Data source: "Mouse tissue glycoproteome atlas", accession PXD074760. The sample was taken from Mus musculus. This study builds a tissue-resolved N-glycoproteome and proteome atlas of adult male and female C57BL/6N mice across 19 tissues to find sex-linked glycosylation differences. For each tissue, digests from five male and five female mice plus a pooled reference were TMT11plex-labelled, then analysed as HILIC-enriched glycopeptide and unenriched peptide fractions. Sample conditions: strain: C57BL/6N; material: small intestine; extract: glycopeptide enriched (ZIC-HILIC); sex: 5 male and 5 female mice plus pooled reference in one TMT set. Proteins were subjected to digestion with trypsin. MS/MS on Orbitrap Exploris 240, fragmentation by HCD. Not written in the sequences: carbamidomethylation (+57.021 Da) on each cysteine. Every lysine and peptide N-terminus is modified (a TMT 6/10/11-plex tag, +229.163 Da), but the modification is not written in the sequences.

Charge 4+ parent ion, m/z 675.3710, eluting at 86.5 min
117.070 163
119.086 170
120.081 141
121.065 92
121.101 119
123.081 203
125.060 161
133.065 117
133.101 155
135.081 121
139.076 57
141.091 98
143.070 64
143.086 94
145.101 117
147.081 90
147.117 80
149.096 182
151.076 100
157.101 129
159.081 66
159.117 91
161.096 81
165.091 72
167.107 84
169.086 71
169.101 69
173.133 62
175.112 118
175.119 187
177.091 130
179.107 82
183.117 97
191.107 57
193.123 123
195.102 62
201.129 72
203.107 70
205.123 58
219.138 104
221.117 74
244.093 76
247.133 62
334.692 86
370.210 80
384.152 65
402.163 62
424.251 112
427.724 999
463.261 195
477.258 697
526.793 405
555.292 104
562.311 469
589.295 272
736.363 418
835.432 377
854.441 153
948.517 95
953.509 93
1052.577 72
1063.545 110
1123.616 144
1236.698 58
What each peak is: 120.081: immonium F; 175.119: y1; 244.093: QD internal; 334.692: b4++; 370.210: b5++; 402.163: GTQD internal; 424.251: b2; 427.724: b6++; 477.258: b7++; 526.793: b8++; 555.292: b3; 562.311: b9++; 589.295: y5; 736.363: y6; 835.432: y7; 854.441: b6; 948.517: y8; 953.509: b7; 1052.577: b8; 1063.545: y9; 1123.616: b9; 1236.698: b10
Proposed sequence: GHMLADVVAIIGTQDIVFGEIDR
Confidence: confident
PTMs: only the fixed ones
Monoisotopic mass: 2697.4363 Da
Bond coverage: 15 of 22
Species: Mus musculus
Order taken from the database: G1-H2, I11-Q14, G19-D22